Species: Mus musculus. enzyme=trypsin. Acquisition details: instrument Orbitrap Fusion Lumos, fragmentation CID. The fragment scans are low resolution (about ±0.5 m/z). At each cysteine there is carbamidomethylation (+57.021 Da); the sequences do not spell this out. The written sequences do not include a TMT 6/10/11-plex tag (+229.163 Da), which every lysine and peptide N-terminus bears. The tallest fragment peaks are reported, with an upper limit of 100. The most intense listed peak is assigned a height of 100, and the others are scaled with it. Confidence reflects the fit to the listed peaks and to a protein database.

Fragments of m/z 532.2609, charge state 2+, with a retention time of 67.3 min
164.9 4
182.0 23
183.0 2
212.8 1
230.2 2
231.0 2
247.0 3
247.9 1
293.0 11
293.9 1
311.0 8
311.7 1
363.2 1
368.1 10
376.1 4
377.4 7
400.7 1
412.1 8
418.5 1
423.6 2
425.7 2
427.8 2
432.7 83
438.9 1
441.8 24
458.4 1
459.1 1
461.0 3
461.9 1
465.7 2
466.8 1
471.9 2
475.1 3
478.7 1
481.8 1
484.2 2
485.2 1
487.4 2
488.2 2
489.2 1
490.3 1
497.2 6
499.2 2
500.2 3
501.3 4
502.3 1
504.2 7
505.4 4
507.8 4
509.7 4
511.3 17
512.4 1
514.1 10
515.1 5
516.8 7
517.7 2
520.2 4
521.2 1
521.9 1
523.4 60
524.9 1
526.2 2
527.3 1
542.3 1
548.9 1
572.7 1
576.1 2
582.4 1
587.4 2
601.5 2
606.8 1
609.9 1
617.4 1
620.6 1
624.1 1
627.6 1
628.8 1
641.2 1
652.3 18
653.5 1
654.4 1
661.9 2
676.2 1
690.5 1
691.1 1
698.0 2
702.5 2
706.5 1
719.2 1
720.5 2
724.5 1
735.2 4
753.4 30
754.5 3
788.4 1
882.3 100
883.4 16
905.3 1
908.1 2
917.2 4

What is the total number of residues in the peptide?
The peptide has 7 residues.

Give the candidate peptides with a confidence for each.
TSSFTEY
Reliability: 95%

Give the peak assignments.
- y(1), 182.0
- y(2)-18, 293.0
- y(2), 311.0
- y(3), 412.1
- precursor-18^2, 523.4
- b(4), 652.3
- b(4)+i, 653.5
- b(5)-18, 735.2
- b(5), 753.4
- b(5)+i, 754.5
- b(6), 882.3
- b(6)+i, 883.4

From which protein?
Alcohol dehydrogenase 6A (class V) (Adh6a, E9Q5Z6), residues 144 to 150.

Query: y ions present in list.
y1, y2 and y3.